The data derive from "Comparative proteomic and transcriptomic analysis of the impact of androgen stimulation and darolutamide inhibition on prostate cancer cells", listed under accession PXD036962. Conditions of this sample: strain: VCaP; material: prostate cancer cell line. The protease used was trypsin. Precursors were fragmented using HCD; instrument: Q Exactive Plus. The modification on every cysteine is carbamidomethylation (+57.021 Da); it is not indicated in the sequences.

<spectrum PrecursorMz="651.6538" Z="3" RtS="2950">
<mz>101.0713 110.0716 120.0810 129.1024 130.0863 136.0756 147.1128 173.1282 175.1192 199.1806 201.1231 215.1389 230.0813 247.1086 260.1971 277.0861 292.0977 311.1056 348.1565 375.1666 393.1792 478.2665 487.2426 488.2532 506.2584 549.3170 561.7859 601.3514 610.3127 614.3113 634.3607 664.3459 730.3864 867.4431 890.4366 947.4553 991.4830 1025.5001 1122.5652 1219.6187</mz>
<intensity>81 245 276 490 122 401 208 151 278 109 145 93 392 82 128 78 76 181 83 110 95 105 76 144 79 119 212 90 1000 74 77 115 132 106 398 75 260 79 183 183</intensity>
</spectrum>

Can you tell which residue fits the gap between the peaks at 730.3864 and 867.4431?
Observed difference: 137.0567. Matching residue: histidine (H). Residue mass: 137.0589.

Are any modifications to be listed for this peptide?
Yes, it bears oxidation on M3.

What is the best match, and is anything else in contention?
SGM[+15.9949]ESILPPSAHELAQNR
Conf.: near certain, 99%
Alternative assignments: none

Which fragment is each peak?
175.1192 -> y(1) | 488.2532 -> y(4) | 730.3864 -> y(6) | 867.4431 -> y(7) | 1122.5652 -> y(10) | 561.7859 -> y(10)++ | 1219.6187 -> y(11) | 610.3127 -> y(11)++ | 292.0977 -> b(3) | 101.0713 -> Imm-Q | 110.0716 -> Imm-H

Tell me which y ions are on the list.
y1, y4, y6, y7, y10 and y11.

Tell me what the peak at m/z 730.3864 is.
The identity of the m/z 730.3864 peak is y(6): the last 6 residues (ELAQNR), charge 1+.